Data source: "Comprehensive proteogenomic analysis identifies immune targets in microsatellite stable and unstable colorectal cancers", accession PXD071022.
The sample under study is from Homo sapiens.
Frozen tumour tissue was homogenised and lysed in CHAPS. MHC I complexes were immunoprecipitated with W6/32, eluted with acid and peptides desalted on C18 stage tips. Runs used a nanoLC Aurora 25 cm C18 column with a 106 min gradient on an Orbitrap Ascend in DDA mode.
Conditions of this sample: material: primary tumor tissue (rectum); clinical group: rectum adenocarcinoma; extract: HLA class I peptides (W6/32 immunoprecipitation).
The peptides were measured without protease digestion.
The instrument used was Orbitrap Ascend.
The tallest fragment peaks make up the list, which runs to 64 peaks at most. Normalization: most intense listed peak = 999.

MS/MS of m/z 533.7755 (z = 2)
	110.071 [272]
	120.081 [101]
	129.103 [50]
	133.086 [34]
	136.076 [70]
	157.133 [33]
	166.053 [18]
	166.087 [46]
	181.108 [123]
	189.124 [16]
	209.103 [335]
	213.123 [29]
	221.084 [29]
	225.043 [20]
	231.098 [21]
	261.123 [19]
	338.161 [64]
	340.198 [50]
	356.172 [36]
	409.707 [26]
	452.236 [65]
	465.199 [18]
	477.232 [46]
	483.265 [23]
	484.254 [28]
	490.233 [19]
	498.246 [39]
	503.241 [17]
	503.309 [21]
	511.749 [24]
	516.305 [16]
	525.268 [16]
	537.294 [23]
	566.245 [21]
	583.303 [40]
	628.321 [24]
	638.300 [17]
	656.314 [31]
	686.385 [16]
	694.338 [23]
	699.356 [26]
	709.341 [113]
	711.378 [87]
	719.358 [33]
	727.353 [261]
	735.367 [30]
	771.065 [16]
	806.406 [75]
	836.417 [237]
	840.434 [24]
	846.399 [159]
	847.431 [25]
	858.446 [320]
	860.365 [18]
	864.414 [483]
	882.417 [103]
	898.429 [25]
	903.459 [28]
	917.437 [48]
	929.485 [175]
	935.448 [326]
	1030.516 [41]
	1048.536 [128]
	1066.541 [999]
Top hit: HAFGGLGSHAL - almost certain, 99%
Modifications: none
Molecular formula: C48H71N15O13
Calculated mass: 1065.5356 Da
Precursor error: +0.8 ppm
Share of listed intensity explained: 76%
From protein: Fibrosin-1-like protein (FBRSL1, Q9HCM7)
Matched peaks: 110.071 is immonium H, 120.081 is immonium F, 181.108 is a2, 209.103 is b2, 338.161 is b3-18, 340.198 is y3, 356.172 is b3, 484.254 is y5, 525.268 is parent-17^2, 583.303 is b6, 699.356 is a8, 709.341 is b8-18, 711.378 is y8, 727.353 is b8, 836.417 is a9, 840.434 is y9-18, 846.399 is b9-18, 858.446 is y9, 864.414 is b9, 917.437 is b10-18, 929.485 is y10, 935.448 is b10, 1066.541 is parent